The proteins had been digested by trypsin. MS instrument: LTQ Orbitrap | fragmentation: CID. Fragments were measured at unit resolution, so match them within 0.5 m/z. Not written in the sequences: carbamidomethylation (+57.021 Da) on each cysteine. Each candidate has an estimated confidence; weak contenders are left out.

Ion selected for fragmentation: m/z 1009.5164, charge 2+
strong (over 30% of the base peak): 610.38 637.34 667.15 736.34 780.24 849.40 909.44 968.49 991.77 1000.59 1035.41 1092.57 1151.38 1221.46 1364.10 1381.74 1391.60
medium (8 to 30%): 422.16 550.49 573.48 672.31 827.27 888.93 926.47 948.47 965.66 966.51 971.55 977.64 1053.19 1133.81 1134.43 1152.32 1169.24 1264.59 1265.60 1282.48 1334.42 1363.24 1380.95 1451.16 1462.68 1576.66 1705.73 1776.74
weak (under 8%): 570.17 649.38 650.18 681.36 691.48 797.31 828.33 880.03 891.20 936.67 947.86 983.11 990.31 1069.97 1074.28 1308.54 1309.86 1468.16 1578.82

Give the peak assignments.
y4 422.16, y5 +Q 550.49, y6 +S 637.34, y7 +V 736.34, y8 +I 849.40, y9 +V 948.47, y10 +S 1035.41, y11 +G 1092.57, y12 +E 1221.46, y13 +L 1334.42, y14 +G 1391.60, y15 +A 1462.68, y16 +N 1576.66, y17 +E 1705.73, y18 +A 1776.74, y18²⁺ 888.93, b8 797.31, b9 +E 926.47, b13 1282.48, b14 +V 1381.74, y18-H2O²⁺ 880.03, b6-NH3 610.38, b8-NH3 780.24, b9-NH3 909.44, b13-H2O 1264.59, b16-H2O 1578.82, precursor-H2O²⁺ 1000.59

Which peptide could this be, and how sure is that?
  QIAENAGLEGSVIVSQM(+15.99)AGK: 0.99

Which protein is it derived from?
Chaperonin GroEL (groL, A0A1F2PEH1, Acetobacterium wieringae), residues 452 to 471.

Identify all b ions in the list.
b8, b9, b13 and b14.

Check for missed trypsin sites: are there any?
None.